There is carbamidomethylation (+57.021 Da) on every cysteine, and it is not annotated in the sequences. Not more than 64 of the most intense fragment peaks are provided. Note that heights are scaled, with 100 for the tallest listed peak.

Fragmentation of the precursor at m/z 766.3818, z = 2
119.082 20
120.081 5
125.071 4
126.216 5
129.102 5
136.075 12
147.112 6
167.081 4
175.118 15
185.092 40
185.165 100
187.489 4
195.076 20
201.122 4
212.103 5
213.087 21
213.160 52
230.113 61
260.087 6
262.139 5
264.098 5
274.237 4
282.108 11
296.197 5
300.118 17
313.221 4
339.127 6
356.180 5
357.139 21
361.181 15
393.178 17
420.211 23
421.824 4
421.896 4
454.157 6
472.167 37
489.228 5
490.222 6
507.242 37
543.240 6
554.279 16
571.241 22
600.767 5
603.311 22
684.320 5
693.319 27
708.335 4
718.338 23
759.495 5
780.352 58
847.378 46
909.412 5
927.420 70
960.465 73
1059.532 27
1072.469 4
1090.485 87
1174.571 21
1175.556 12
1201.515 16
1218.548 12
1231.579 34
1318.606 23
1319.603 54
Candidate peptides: {"LVTQYFSWSGTDK": "probable"}
PTMs: none
Elemental formula: C71H102N16O22
Calculated mass: 1530.7355 Da
Precursor error: +8.9 ppm
Matched intensity: 53%
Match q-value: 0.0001
Interpreted peaks:
119.082 20 none
120.081 5 F immonium
125.071 4 none
126.216 5 none
129.102 5 y1-H2O
136.075 12 Y immonium
147.112 6 y1
167.081 4 none
175.118 15 none
185.092 40 none
185.165 100 a2
187.489 4 none
195.076 20 none
201.122 4 int(VT)
212.103 5 int(TQ-H2O)
213.087 21 none
213.160 52 b2
230.113 61 int(TQ)
260.087 6 none
262.139 5 y2
264.098 5 none
274.237 4 none
282.108 11 none
296.197 5 b3-H2O
300.118 17 none
313.221 4 none
339.127 6 none
356.180 5 none
357.139 21 none
361.181 15 none
393.178 17 int(TQY)
420.211 23 y4
421.824 4 none
421.896 4 none
454.157 6 none
472.167 37 none
489.228 5 y5-H2O
490.222 6 y5-NH3
507.242 37 y5
543.240 6 none
554.279 16 none
571.241 22 none
600.767 5 y10-H2O++
603.311 22 none
684.320 5 none
693.319 27 y6
708.335 4 none
718.338 23 none
759.495 5 none
780.352 58 y7
847.378 46 none
909.412 5 y8-H2O
927.420 70 y8
960.465 73 none
1059.532 27 none
1072.469 4 y9-H2O
1090.485 87 y9
1174.571 21 none
1175.556 12 none
1201.515 16 y10-NH3
1218.548 12 y10
1231.579 34 none
1318.606 23 none
1319.603 54 y11
Likely also present: DPSGDVIEDLEGER (2+), giving 175.118: y1 | 213.087: b2 | 300.118: b3 | 357.139: b4 | 361.181: y3 | 472.167: b5 | 603.311: y5 | 684.320: b7 | 718.338: y6 | 847.378: y7 | 960.465: y8 | 1059.532: y9 | 1231.579: y11 | 1318.606: y12

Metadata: The sample material stems from Drosophila melanogaster. The proteins were cleaved with trypsin. Precursors were fragmented using HCD; instrument: Q Exactive HF.